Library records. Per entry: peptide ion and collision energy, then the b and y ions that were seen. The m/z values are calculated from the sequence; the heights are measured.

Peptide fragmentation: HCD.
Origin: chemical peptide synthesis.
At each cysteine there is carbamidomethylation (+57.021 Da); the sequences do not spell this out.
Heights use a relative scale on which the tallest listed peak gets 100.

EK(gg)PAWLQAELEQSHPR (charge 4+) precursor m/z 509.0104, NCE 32
175.119	16	y1
272.172	100	y2
363.682	4	b5²⁺
372.188	29	b2
377.186	11	y6²⁺
409.231	27	y3
420.224	7	b6²⁺
433.728	38	y7²⁺
496.263	55	y4
498.249	21	y8²⁺
522.267	31	y13³⁺
533.767	52	y9²⁺
540.278	20	b4
597.797	16	y10²⁺
624.321	61	y5
726.357	62	b5
753.364	72	y6
839.441	13	b6
866.448	46	y7
995.490	28	y8
1066.528	11	y9

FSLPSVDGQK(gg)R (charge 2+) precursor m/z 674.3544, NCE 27
175.119	2	y1
235.108	7	b2
417.257	2	y2
452.236	1	y7²⁺
500.762	100	y8²⁺
557.304	22	y9²⁺
600.820	1	y10²⁺
602.337	10	y4
717.364	16	y5
816.432	7	y6
903.464	10	y7
1000.517	61	y8
1113.601	2	y9

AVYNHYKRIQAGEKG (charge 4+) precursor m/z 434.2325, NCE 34
171.113	36	b2
204.134	43	y2
333.177	2	y3
390.198	7	y4
429.570	52	y11³⁺
429.743	8	y8²⁺
461.235	12	y5
467.585	38	y12³⁺
467.918	27	b12³⁺
493.791	27	y9²⁺
510.932	18	b13³⁺
521.939	100	y13³⁺
554.962	22	y14³⁺
575.322	68	y10²⁺
643.852	64	y11²⁺
700.873	24	y12²⁺
701.373	17	b12²⁺
702.378	4	y7
782.405	8	y13²⁺
858.479	3	y8
986.574	10	y9
1149.637	6	y10

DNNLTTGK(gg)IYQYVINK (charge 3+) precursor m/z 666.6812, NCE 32
147.113	21	y1
230.077	100	b2
261.156	87	y2
344.120	62	b3
374.240	72	y3
382.719	2	y6²⁺
457.204	20	b4
464.250	5	y7²⁺
473.308	41	y4
479.733	1	b8²⁺
558.252	8	b5
636.372	75	y5
641.861	11	y9²⁺
659.299	2	b6
670.372	16	y10²⁺
716.321	4	b7
720.896	16	y11²⁺
764.430	48	y6
771.420	21	y12²⁺
827.962	6	y13²⁺
927.493	92	y7
958.459	8	b8
1040.578	44	y8
1071.543	5	b9
1234.606	2	b10
1282.715	5	y9
1339.737	9	y10
1440.785	4	y11